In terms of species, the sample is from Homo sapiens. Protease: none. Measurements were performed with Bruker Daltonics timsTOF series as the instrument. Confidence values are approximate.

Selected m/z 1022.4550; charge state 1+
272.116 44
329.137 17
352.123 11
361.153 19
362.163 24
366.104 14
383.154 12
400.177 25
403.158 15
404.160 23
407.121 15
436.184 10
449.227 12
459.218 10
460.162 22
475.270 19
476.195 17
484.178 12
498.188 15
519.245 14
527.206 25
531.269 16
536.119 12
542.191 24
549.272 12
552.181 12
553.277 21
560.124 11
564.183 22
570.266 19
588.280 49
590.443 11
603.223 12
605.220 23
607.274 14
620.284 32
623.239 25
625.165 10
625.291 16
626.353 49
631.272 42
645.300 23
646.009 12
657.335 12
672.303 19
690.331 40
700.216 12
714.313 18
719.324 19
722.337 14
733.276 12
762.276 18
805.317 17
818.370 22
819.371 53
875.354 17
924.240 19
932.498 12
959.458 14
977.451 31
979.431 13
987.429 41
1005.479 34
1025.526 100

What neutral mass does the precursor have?
The value is 1021.448 Da, the product of (m/z − 1.00728) and 1.

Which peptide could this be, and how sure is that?
#1 AEAMKGTEW - firm

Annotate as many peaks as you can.
* 272.116 = b3
* 403.158 = b4
* 531.269 = b5
* 570.266 = b6-H2O
* 588.280 = b6
* 620.284 = y5
* 672.303 = b7-NH3
* 805.317 = y7-NH3
* 818.370 = b8

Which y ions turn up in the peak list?
y5.

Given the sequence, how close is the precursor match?
The calculated value is m/z 1022.4612, and the resulting error is -6.0 ppm.